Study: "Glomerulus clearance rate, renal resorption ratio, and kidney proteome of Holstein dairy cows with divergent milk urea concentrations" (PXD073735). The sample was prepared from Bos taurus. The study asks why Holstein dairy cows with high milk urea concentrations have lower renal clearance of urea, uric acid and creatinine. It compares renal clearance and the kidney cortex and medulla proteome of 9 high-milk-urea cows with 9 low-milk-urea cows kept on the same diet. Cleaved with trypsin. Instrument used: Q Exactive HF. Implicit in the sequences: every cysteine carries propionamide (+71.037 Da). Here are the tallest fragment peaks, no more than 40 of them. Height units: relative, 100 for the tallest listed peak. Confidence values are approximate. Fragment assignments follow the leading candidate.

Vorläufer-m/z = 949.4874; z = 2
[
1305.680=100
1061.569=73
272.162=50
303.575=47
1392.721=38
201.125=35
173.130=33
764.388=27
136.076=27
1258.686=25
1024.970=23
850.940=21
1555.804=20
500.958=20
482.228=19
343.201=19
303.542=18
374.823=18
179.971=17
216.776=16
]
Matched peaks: 136.08 = immonium Y, 173.13 = a2, 201.13 = b2, 272.16 = b3, 343.20 = b4, 764.39 = y7, 1061.57 = y10, 1305.68 = y12, 1392.72 = y13, 1555.80 = y14
Sequences that fit:
1. SIAAYSPFPSLGPYNVSK: 90%
Mods: none
Monoisotopic mass: 1896.9622 Da
Share of listed intensity explained: 65%
Cleavages seen: 7 of 17
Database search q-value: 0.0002
Cleavage: one end was not made by the enzyme
Order taken from the database: S1-I2, P7-F8, P9-L11, G12-K18